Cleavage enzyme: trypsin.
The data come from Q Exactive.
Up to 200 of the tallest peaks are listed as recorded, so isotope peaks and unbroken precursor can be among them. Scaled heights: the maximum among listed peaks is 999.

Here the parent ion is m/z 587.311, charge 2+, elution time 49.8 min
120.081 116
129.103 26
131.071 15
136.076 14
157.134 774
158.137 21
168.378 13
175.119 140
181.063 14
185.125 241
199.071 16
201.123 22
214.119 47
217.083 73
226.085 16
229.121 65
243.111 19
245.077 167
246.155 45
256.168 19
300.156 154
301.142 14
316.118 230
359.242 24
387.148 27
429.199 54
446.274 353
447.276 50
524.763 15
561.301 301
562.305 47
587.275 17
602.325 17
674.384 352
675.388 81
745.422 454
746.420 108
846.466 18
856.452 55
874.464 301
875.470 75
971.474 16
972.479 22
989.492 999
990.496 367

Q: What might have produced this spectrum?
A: AIDEALDSLAR - 99%

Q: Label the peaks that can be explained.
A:
175.119	y1
246.155	y2
359.242	y3
446.274	y4
561.301	y5
674.384	y6
745.422	y7
874.464	y8
989.492	y9
300.156	b3
429.199	b4
856.452	y8-H2O
971.474	y9-H2O
157.134	a2
201.123	int SL
217.083	int DE-CO
229.121	int ID
245.077	int DE
158.137	a2+i
447.276	y4+i
562.305	y5+i
675.388	y6+i
746.420	y7+i
875.470	y8+i
990.496	y9+i

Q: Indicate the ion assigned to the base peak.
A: The ion y9 gives the peak at m/z 989.492; it corresponds to the last 9 residues (DEALDSLAR), charge 1+.

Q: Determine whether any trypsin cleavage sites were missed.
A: No, none.

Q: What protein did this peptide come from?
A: DNA repair protein RecN (recN, Q57C88), residues 268 to 278.

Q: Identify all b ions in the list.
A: b3 and b4.